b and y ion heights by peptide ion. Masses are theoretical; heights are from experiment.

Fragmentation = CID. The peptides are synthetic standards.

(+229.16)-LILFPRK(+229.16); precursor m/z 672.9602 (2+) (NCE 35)
[343.254,930] = b1, [376.276,740] = y1, [388.753,70] = y4(2+), [456.338,430] = b2, [485.326,130] = b6(2+),
[532.377,190] = y2, [569.422,450] = b3, [629.430,400] = y3, [716.491,430] = b4, [776.498,100] = y4,
[889.582,750] = y5, [969.645,330] = b6, [1002.666,1000] = y6

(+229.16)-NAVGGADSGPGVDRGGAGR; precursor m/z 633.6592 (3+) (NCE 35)
[287.164,280] = y6(2+), [344.213,150] = b1, [360.199,10] = y4, [415.250,70] = b2, [417.220,80] = y5,
[471.249,50] = y10(2+), [499.760,30] = y11(2+), [514.319,110] = b3, [543.276,1000] = y12(2+), [571.340,30] = b4,
[573.322,40] = y6, [600.789,30] = y13(2+), [664.819,10] = y15(2+), [688.349,20] = y7, [693.329,90] = y16(2+),
[699.399,40] = b6, [741.879,40] = b14(2+), [742.864,70] = y17(2+), [770.389,20] = b15(2+), [778.382,60] = y18(2+),
[798.900,10] = b16(2+), [814.426,530] = b7, [834.419,10] = b17(2+), [862.929,40] = b18(2+), [901.458,30] = b8,
[958.479,50] = b9, [1112.553,10] = b11, [1211.622,30] = b12, [1326.649,70] = b13

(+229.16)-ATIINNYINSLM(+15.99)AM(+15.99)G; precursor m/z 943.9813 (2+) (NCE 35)
[294.112,30] = y3, [301.207,30] = b1, [402.255,30] = b2, [441.147,110] = y4, [515.339,90] = b3,
[554.231,60] = y5, [628.423,150] = b4, [641.263,220] = y6, [742.466,80] = b5, [755.306,280] = y7,
[856.509,370] = b6, [868.390,1000] = y8, [1019.572,170] = b7, [1031.454,40] = y9, [1132.656,540] = b8,
[1145.497,30] = y10, [1246.699,190] = b9, [1259.539,80] = y11, [1333.731,80] = b10, [1372.624,50] = y12,
[1446.815,220] = b11, [1586.755,10] = y14, [1593.851,120] = b12, [1664.888,60] = b13

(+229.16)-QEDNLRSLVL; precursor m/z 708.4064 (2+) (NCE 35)
[231.170,20] = y2, [358.229,130] = b1, [487.271,180] = b2, [493.267,300] = b6(2+), [536.783,190] = b7(2+),
[587.388,60] = y5, [593.325,460] = b8(2+), [602.298,1000] = b3, [642.859,730] = b9(2+), [700.472,140] = y6,
[716.341,130] = b4, [814.515,910] = y7, [829.425,130] = b5, [929.541,190] = y8, [1058.584,170] = y9,
[1185.642,30] = b8

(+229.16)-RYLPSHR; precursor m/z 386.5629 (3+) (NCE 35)
[156.593,30] = y2(2+), [175.119,450] = y1, [193.639,90] = b1(2+), [248.635,120] = y4(2+), [275.171,70] = b2(2+),
[305.177,10] = y5(2+), [312.178,30] = y2, [331.713,60] = b3(2+), [380.239,260] = b4(2+), [399.210,80] = y3,
[423.755,140] = b5(2+), [492.285,1000] = b6(2+), [496.263,310] = y4, [549.335,20] = b2, [609.347,30] = y5,
[662.419,20] = b3, [772.410,20] = y6, [846.503,60] = b5

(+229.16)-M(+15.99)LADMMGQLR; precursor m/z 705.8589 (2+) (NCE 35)
[288.203,20] = y2, [377.206,60] = b1, [416.262,20] = y3, [473.283,50] = y4, [490.290,50] = b2,
[561.327,50] = b3, [604.324,60] = y5, [676.354,460] = b4, [735.364,1000] = y6, [807.394,90] = b5,
[850.391,90] = y7, [921.428,110] = y8, [938.435,70] = b6, [995.456,20] = b7, [1034.512,130] = y9,
[1123.515,50] = b8, [1236.599,50] = b9

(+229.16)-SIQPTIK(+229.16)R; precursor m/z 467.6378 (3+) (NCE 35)
[175.119,180] = y1, [266.692,30] = y2(2+), [317.202,80] = b1, [323.234,40] = y3(2+), [373.758,20] = y4(2+),
[422.284,200] = y5(2+), [430.286,230] = b2, [486.314,70] = y6(2+), [532.377,20] = y2, [542.856,160] = y7(2+),
[558.345,460] = b3, [613.897,1000] = b7(2+), [645.461,30] = y3, [655.398,10] = b4, [756.445,50] = b5,
[843.561,90] = y5, [869.529,30] = b6

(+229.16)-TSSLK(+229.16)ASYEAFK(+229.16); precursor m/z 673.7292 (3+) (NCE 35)
[297.694,20] = y3(2+), [331.218,90] = b1, [362.216,10] = y4(2+), [376.276,620] = y1, [418.250,60] = b2,
[487.263,120] = y6(2+), [488.316,380] = b5(2+), [505.282,80] = b3, [522.782,40] = y7(2+), [523.344,710] = y2,
[567.350,440] = b7(2+), [594.381,520] = y3, [618.366,140] = b4, [648.882,270] = b8(2+), [701.411,180] = y8(2+),
[713.403,1000] = b9(2+), [723.424,280] = y4, [748.922,540] = b10(2+), [757.953,100] = y9(2+), [801.469,160] = y10(2+),
[822.456,440] = b11(2+), [844.985,500] = y11(2+), [886.487,300] = y5, [973.519,210] = y6, [975.624,30] = b5,
[1044.556,170] = y7, [1046.661,40] = b6, [1296.756,20] = b8, [1425.799,20] = b9, [1643.905,10] = b11

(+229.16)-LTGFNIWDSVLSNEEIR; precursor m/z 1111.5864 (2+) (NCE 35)
[343.254,110] = b1, [417.246,40] = y3, [444.302,90] = b2, [501.323,70] = b3, [648.392,80] = b4,
[660.331,40] = y5, [674.331,10] = y11(2+), [747.363,90] = y6, [762.435,230] = b5, [860.447,130] = y7,
[861.428,30] = y14(2+), [875.519,320] = b6, [889.939,20] = y15(2+), [959.516,20] = y8, [1046.548,1000] = y9,
[1061.598,100] = b7, [1161.575,160] = y10, [1176.625,550] = b8, [1263.657,70] = b9, [1347.654,220] = y11,
[1362.725,60] = b10, [1460.738,120] = y12, [1475.810,80] = b11, [1574.781,60] = y13, [1676.885,20] = b13,
[1721.849,30] = y14, [1778.871,40] = y15, [1805.927,20] = b14, [1879.918,110] = y16, [1934.970,10] = b15